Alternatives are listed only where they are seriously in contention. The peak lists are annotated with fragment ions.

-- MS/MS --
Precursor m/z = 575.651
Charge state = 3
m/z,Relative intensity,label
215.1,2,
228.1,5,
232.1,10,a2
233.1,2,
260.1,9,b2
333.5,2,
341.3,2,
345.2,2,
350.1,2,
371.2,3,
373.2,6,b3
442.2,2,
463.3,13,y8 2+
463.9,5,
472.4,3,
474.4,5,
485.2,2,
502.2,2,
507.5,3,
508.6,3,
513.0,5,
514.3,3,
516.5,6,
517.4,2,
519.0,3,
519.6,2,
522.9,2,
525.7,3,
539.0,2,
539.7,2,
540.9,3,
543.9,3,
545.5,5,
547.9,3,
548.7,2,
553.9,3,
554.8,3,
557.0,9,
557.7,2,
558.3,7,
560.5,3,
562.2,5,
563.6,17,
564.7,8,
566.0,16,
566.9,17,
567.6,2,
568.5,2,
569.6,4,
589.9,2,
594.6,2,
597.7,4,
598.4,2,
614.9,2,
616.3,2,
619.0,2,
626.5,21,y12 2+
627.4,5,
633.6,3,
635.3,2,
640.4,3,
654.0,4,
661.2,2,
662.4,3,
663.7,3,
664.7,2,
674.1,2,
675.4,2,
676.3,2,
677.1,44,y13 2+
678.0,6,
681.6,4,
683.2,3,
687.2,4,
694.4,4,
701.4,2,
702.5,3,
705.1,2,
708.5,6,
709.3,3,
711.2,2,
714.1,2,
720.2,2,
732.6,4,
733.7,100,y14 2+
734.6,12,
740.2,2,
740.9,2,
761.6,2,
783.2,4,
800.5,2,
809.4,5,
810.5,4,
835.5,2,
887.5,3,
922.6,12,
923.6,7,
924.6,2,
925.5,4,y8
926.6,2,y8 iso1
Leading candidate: C[Carbamidomethyl]VITGAVVPEGKLPER 99%
Modified residues: carbamidomethylation on C1 | Calculated mass: 1723.9291 Da | Matched intensity: 38% | Bond coverage: 4 of 15 | Source protein: Decapping nuclease (CHLRE_07g338400v5, A0A2K3DKC4) | Organism: Chlamydomonas reinhardtii

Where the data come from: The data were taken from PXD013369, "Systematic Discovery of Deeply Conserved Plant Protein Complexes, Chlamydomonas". The sample was taken from Chlamydomonas reinhardtii. Sample details: run type: fraction series; strain: UTEX 2337 (cell wall-less); material: whole cells; extract: nuclear extract (CelLytic PN kit); method: size exclusion fractionation (BioSep-SEC-s4000), Orbitrap Fusion; fraction: 27. Protein cleavage by trypsin. The fragment scans are low resolution (about ±0.5 m/z).